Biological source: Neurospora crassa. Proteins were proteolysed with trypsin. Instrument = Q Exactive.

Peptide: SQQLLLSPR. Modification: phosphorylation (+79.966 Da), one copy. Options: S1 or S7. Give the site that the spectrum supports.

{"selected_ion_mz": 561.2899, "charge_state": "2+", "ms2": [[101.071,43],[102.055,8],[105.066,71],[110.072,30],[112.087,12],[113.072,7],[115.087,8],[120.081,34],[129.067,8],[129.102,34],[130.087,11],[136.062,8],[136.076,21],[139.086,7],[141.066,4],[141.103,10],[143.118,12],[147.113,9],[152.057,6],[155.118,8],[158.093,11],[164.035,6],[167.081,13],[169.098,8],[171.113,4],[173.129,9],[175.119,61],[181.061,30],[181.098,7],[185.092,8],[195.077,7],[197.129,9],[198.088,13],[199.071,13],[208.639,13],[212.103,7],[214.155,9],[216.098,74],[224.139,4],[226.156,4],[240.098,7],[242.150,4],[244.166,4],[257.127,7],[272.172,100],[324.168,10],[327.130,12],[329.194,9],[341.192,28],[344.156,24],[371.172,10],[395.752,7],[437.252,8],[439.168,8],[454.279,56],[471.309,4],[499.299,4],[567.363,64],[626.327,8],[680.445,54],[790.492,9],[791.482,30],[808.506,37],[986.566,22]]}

The modification lies on S7, hence SQQLLLS(+79.97)PR. S7, not S1, is consistent with b2 at 216.098, b3 at 344.156 and y3 at 439.168.

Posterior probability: 99%
Marked peaks:
- 175.119: y1
- 272.172: y2
- 439.168: y3
- 216.098: b2
- 344.156: b3
- 158.093: y1-NH3
- 341.192: y3-H3PO4
- 454.279: y4-H3PO4
- 567.363: y5-H3PO4
- 324.168: y5-H2O^2
- 680.445: y6-H3PO4
- 808.506: y7-H3PO4
- 198.088: b2-H2O
- 199.071: b2-NH3
- 327.130: b3-NH3
- 214.155: QL-CO internal
- 242.150: QL internal
- 257.127: QQ internal
- 101.071: imm Q
- 112.087: imm R-NH3